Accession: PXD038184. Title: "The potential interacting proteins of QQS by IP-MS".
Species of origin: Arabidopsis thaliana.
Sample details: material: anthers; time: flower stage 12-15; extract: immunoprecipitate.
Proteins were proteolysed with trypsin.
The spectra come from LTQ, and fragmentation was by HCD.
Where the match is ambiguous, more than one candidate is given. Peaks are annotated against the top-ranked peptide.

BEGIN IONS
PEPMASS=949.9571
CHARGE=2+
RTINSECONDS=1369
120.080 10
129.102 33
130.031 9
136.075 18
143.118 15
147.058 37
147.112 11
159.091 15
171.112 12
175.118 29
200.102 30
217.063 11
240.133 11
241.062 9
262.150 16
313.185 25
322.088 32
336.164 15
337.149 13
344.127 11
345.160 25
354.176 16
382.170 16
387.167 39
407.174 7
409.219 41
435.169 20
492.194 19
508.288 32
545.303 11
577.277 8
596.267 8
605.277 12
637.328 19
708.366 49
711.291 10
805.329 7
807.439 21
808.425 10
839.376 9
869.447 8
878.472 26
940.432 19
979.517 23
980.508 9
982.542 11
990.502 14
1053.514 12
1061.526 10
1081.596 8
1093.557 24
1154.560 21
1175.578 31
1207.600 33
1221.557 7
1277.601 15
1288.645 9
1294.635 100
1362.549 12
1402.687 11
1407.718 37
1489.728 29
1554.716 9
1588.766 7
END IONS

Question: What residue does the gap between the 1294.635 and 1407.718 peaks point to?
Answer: The gap equals 113.083 and corresponds to leucine or isoleucine (L/I), which has a residue mass of 113.084.

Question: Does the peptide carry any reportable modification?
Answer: Yes; propionamide on C3 and oxidation on M4.

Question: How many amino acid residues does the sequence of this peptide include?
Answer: 17 residues in total.

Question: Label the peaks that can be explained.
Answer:
ion	m/z
y1	175.12
y2	262.15
y3	409.22
y4	508.29
y5	637.33
y6	708.37
y7	807.44
y8	878.47
y9	979.52
y10	1093.56
y11	1207.60
y12	1294.64
y13	1407.72
b2	171.11
b3	345.16
b4	492.19
b5	605.28
y12-NH3	1277.60
a2	143.12
int(C(+71.04)M(+15.99))	322.09
int(C(+71.04)M(+15.99)I)	435.17
immonium F	120.08

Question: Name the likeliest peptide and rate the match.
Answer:
1. AVC(+71.04)M(+15.99)ISNNTAVAEVFSR	90%